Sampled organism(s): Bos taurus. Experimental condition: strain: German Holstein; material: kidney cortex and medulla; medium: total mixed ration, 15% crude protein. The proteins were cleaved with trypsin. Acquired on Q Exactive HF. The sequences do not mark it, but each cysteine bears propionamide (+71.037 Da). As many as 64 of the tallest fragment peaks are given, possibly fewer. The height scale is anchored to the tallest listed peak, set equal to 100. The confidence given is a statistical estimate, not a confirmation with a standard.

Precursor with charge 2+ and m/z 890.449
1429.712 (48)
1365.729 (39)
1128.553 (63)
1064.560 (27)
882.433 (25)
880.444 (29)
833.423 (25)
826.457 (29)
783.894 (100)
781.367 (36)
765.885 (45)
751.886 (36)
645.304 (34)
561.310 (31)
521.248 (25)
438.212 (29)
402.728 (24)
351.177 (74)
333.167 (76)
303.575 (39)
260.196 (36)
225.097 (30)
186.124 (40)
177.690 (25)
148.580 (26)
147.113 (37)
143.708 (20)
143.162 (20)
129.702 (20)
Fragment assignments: 783.894 (y14(2+)), 333.167 (b3-18), 351.177 (b3), 1128.553 (y10), 1429.712 (y13), 186.124 (a2), 1365.729 (y13-64), 147.113 (y1), 260.196 (y2), 781.367 (y7), 225.097 (HS internal), 880.444 (y8), 438.212 (b4), 1064.560 (y10-64), 521.248 (b5-18), 833.423 (y15(2+)), 882.433 (b8-18)
ID: NVHSTLTFVTM(ox)SGELK
Confidence: high, 99%
Close rivals: n/a
Chemical formula: C77H126N20O26S; Bond coverage: 9 of 15; Organism: Bos taurus; Stretches of unproven order: T5-L6, T7-F8, T10-E14